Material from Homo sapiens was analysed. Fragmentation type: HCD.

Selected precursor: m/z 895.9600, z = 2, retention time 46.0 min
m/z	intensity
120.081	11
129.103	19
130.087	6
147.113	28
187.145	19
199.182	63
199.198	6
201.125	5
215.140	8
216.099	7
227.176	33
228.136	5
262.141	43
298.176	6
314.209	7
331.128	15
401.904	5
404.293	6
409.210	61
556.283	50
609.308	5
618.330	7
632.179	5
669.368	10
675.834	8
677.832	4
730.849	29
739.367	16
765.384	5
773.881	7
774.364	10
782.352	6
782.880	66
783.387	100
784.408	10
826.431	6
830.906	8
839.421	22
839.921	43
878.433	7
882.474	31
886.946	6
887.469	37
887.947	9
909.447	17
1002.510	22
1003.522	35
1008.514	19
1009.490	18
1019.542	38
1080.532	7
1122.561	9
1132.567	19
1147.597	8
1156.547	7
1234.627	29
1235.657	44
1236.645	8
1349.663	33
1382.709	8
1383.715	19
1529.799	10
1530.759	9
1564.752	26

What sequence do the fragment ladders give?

The precursor at m/z 895.9600 with charge 2+ has a neutral mass of 1789.905 Da.

y ions in order from the C-terminus, measured from water plus a proton (19.018):
y1 147.113: +128.095 = K
y2 262.141: +115.028 = D
y3 409.210: +147.069 = F
y4 556.283: +147.073 = F
y5 669.368: +113.085 = L/I
y7 882.474: +213.106 = a gap that could be G + R, or N + V
y8 1019.542: +137.068 = H
y9 1147.597: +128.055 = Q
y10 1234.627: +87.030 = S
y11 1349.663: +115.036 = D
y13 1564.752: +215.089 = a gap that could be N + T, or Q + S
Step from the last y ion to MH+: 226.16 = perhaps L/I + L/I

Take a proton (1.007) as the start and read the b series from the N-terminus:
b2 227.176: +226.169 = perhaps L/I + L/I
b3 314.209: +87.033 = S
b? 909.447: +595.238 = residues not identified by this step
b? 1008.514: +99.067 = V
b? 1122.561: +114.047 = N
b? 1235.657: +113.096 = L/I
b? 1382.709: +147.052 = F
From the end of the b ladder to the whole peptide (MH+, less water): 390.19 = residues not identified by this step

Between the cleavages of b 314.209 and y 1349.663, by the precursor mass: 128.05 = Q

So far the sequence reads [226.169 Da]SQDSQHVNLFFDK, with masses in place of the unread parts. L = Leu or Ile.

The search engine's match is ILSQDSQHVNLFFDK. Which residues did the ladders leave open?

Gap 226.169 -> IL (226.168)
Calculated mass 1789.900 Da; observed 1789.905 Da.

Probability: 0.99
Assigned peaks: F immonium (120.081), y1-H2O (129.103), y1-NH3 (130.087), y1 (147.113), a2 (199.182), internal-LS (201.125), internal-SQ (216.099), b2 (227.176), internal-NL (228.136), y2 (262.141), b3 (314.209), internal-SQD (331.128), y3 (409.210), y4 (556.283), b11-H2O++ (609.308), b11++ (618.330), y5 (669.368), y12-NH3++ (730.849), y12++ (739.367), b13++ (765.384), y13-H2O++ (773.881), y13-NH3++ (774.364), y13++ (782.880), y13++ isotope (783.387), y14-NH3++ (830.906), y14++ (839.421), y7 (882.474), p-H2O++ (886.946), b8 (909.447), y8-NH3 (1002.510), b9 (1008.514), y8 (1019.542), b10 (1122.561), y9 (1147.597), y10 (1234.627), b11 (1235.657), y11 (1349.663), b12 (1382.709), b13 (1529.799), y13 (1564.752)